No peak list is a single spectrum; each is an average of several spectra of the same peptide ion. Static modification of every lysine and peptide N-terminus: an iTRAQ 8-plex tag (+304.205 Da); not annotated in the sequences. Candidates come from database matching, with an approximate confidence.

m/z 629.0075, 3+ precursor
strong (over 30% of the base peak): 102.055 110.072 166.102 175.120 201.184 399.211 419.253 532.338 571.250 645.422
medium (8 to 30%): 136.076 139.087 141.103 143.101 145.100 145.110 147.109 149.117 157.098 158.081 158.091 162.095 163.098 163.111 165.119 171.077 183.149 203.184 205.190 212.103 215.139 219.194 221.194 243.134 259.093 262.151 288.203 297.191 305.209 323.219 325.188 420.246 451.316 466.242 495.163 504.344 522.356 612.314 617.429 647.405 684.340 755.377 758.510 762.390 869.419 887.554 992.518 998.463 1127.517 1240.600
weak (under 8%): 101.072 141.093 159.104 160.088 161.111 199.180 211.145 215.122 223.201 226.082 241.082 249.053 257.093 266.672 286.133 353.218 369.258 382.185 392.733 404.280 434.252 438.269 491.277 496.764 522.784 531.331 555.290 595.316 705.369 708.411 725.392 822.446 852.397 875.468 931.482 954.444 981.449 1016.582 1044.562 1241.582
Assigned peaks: 175.120 is y1, 262.151 is y2, 399.211 is y3, 571.250 is y5, 286.133 is y5++, 684.340 is y6, 755.377 is y7, 869.419 is y8, 998.463 is y9, 1127.517 is y10, 1240.600 is y11, 419.253 is b1, 532.338 is b2, 645.422 is b3, 758.510 is b4, 887.554 is b5, 1016.582 is b6, 158.091 is y1-NH3, 382.185 is y3-NH3, 852.397 is y8-NH3, 981.449 is y9-NH3, 504.344 is a2, 617.429 is a3, 215.139 is internal-LE-CO, 241.082 is internal-EE-H2O, 243.134 is internal-LE, 259.093 is internal-EE, 102.055 is imm(E), 110.072 is imm(H), 305.209 is tag ion
Leading candidate: NLILEENALGDHSR
Confidence: 99%
Formula: C73[13C]7H133N24[15N]O27
Calculated monoisotopic mass: 1884.0008 Da
Explained intensity: 49%
Protein match: Cell division protein FtsL (ftsL, P0AEN4)

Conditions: Organism of origin: Escherichia coli. Precursors were fragmented using HCD.